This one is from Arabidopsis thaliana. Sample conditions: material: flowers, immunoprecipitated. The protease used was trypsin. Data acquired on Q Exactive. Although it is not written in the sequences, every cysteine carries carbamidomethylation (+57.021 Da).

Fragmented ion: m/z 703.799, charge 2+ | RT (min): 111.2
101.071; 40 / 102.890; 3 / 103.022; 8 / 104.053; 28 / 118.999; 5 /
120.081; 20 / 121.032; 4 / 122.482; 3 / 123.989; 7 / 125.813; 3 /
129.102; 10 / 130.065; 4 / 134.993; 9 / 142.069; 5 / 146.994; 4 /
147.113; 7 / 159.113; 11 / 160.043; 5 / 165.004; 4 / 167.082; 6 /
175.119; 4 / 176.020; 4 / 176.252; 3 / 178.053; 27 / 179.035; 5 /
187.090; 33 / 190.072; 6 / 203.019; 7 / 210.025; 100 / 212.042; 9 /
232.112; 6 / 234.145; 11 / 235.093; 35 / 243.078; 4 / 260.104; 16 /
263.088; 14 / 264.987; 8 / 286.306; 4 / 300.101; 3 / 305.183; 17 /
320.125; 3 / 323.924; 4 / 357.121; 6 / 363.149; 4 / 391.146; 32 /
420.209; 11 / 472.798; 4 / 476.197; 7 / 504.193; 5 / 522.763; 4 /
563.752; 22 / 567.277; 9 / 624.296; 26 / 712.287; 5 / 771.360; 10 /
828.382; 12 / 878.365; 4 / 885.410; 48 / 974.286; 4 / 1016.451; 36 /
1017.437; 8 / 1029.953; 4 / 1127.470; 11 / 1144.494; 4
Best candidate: MMQMGGFGFDASK (secure)
Mods: none; Chemical formula: C60H91N15O18S3; Explained intensity: 53%; Bonds covered: 11 of 12; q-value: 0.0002; Taxon: Arabidopsis thaliana; Measured neutral mass: 1405.583 Da
Marked peaks: {"101.071": "immonium Q", "104.053": "immonium M", "120.081": "immonium F", "129.102": "y_1-H2O+", "147.113": "y_1+", "232.112": "internal MQ-CO", "234.145": "y_2+", "235.093": "a_2+", "260.104": "internal MQ", "263.088": "b_2+", "305.183": "y_3+", "320.125": "internal GFD", "363.149": "a_3+", "391.146": "b_3+", "420.209": "y_4+", "563.752": "y_11-H2O++", "567.277": "y_5+", "624.296": "y_6+", "771.360": "y_7+", "828.382": "y_8+", "885.410": "y_9+", "1016.451": "y_10+"}